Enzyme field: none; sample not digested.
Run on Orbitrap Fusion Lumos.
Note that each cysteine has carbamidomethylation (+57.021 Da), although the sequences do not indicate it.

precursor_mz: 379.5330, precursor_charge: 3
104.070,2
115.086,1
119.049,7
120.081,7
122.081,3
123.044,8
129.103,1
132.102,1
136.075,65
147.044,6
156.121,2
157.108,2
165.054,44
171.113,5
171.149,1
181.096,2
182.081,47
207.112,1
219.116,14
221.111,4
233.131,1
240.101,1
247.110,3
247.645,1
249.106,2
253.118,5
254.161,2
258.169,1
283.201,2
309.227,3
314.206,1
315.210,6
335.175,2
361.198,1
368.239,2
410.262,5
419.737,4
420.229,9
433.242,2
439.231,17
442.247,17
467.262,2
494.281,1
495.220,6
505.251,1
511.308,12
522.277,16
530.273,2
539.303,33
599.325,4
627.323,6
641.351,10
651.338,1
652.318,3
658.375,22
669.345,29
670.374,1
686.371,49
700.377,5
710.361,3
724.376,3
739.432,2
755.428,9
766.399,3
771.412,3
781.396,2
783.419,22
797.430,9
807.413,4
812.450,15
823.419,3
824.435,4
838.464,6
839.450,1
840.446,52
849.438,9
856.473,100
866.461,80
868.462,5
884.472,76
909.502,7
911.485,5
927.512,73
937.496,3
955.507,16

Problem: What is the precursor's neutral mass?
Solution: 1135.577 Da, the result of (m/z minus 1.00728) times 3.

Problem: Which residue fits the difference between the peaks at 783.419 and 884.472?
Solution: Gap: 101.053 | Match: threonine (T) | Residue mass: 101.048

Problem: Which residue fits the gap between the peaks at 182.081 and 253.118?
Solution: The separation is 71.037, consistent with alanine (A) at residue mass 71.037.

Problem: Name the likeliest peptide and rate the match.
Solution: RPREFPTAY - secure, 99%

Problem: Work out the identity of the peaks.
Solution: 120.08 -> imm F; 136.08 -> imm Y; 182.08 -> y1; 253.12 -> y2; 254.16 -> b2; 335.18 -> b5-NH3^2; 410.26 -> b3; 511.31 -> a4; 522.28 -> b4-NH3; 530.27 -> int. PREF; 539.30 -> b4; 627.32 -> int. PREFP; 658.38 -> a5; 669.35 -> b5-NH3; 686.37 -> b5; 755.43 -> a6; 766.40 -> b6-NH3; 783.42 -> b6; 856.47 -> a7; 866.46 -> b7-H2O; 884.47 -> b7; 927.51 -> a8; 937.50 -> b8-H2O; 955.51 -> b8

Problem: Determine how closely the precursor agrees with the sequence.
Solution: Calculated m/z: 379.5331; error: -0.2 ppm.

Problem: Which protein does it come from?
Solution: Protein THEMIS (THEMIS, Q8N1K5, Homo sapiens), residues 345 to 353; it is shared, with other genes numbering 1.